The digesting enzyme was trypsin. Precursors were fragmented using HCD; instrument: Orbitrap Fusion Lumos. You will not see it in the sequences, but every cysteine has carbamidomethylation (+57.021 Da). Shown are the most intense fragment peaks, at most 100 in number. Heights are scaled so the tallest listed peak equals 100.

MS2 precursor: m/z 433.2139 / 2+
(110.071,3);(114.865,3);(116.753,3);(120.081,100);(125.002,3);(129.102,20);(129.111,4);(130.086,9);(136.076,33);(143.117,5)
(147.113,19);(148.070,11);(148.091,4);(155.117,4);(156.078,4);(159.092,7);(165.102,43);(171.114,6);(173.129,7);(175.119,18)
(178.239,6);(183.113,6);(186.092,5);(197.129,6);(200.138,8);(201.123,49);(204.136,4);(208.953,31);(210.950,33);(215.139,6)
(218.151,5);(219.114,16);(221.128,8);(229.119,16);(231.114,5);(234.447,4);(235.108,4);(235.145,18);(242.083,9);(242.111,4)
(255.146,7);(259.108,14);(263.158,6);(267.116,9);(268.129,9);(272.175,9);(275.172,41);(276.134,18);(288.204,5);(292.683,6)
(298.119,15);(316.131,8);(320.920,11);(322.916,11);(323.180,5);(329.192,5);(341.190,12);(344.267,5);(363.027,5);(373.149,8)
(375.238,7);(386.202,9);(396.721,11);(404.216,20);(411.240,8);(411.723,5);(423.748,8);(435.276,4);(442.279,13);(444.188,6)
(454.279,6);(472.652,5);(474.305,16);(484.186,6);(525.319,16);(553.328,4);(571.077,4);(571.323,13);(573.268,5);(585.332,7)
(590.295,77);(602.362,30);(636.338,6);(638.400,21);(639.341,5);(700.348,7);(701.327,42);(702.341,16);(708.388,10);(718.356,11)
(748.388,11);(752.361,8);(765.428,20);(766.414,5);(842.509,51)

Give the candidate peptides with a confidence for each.
FQWEGAK [99%]

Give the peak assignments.
120.08 imm. F, 590.30 y5, 201.12 y2-NH3, 701.33 y6-NH3, 275.17 y3, 404.22 y4, 129.10 y1-H2O, 147.11 y1, 276.13 b2, 259.11 b2-NH3, 718.36 y6, 130.09 y1-NH3, 386.20 y4-H2O, 373.15 internal WEG, 200.14 y2-H2O, 700.35 y6-H2O, 159.09 imm. W, 444.19 internal QWE, 218.15 y2, 573.27 y5-NH3